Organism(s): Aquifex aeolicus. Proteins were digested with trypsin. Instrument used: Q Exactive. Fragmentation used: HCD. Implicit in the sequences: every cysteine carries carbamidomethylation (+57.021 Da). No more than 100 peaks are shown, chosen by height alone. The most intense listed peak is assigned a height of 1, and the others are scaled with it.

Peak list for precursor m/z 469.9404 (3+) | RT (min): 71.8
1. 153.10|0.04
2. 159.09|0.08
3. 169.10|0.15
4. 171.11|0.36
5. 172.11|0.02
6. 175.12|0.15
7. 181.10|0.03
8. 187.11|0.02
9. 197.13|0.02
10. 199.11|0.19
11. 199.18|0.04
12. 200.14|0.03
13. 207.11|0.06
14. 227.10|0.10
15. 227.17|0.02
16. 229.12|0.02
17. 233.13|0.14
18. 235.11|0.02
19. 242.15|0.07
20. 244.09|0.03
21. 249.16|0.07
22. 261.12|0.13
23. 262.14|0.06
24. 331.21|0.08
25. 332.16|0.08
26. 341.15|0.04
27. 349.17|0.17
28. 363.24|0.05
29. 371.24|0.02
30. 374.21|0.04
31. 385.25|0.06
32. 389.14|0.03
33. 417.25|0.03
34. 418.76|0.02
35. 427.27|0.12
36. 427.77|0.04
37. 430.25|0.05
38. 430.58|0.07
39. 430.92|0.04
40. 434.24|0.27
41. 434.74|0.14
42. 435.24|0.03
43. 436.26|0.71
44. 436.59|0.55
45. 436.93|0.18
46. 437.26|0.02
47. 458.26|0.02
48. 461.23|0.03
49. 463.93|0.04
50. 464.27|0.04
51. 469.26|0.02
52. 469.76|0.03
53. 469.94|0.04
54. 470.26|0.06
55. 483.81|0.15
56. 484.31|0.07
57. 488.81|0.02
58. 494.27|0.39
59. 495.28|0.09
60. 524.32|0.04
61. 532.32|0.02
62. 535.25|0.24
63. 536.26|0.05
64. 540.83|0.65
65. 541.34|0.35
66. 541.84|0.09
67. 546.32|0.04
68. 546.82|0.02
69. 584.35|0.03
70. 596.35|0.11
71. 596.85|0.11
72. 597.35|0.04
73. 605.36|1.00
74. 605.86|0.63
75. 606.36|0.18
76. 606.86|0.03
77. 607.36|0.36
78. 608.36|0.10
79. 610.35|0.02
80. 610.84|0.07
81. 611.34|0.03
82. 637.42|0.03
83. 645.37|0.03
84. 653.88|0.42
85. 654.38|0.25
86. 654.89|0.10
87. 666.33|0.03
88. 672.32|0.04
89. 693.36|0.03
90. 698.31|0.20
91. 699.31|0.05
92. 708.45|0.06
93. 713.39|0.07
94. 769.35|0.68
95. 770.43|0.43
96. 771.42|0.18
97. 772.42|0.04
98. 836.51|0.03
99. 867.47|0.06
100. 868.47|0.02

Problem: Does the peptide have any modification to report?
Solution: Modifications to report: none.

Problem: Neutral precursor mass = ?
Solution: It comes to 1406.799 Da, via (m/z − 1.00728) × 3.

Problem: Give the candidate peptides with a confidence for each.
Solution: TPENIQAIRPLR
Match confidence: confident

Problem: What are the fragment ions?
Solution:
m/z 175.12: y1
m/z 385.25: y3
m/z 363.24: y6^2
m/z 427.27: y7^2
m/z 483.81: y8^2
m/z 540.83: y9^2
m/z 605.36: y10^2
m/z 653.88: y11^2
m/z 436.26: y11^3
m/z 199.11: b2
m/z 637.42: y5-NH3
m/z 708.45: y6-NH3
m/z 836.51: y7-NH3
m/z 418.76: y7-NH3^2
m/z 532.32: y9-NH3^2
m/z 596.35: y10-H2O^2
m/z 645.37: y11-NH3^2
m/z 181.10: b2-H2O
m/z 171.11: a2
m/z 463.93: precursor-H2O^3
m/z 469.94: precursor^3
m/z 341.15: int PEN
m/z 172.11: a2+i
m/z 427.77: y7^2+i
m/z 436.59: y11^3+i
m/z 436.93: y11^3+2i
m/z 437.26: y11^3+3i
m/z 464.27: precursor-H2O^3+i
m/z 484.31: y8^2+i
m/z 541.34: y9^2+i
m/z 541.84: y9^2+2i
m/z 596.85: y10-H2O^2+i
m/z 597.35: y10-H2O^2+2i
m/z 605.86: y10^2+i
m/z 606.36: y10^2+2i
m/z 606.86: y10^2+3i
m/z 654.38: y11^2+i
m/z 654.89: y11^2+2i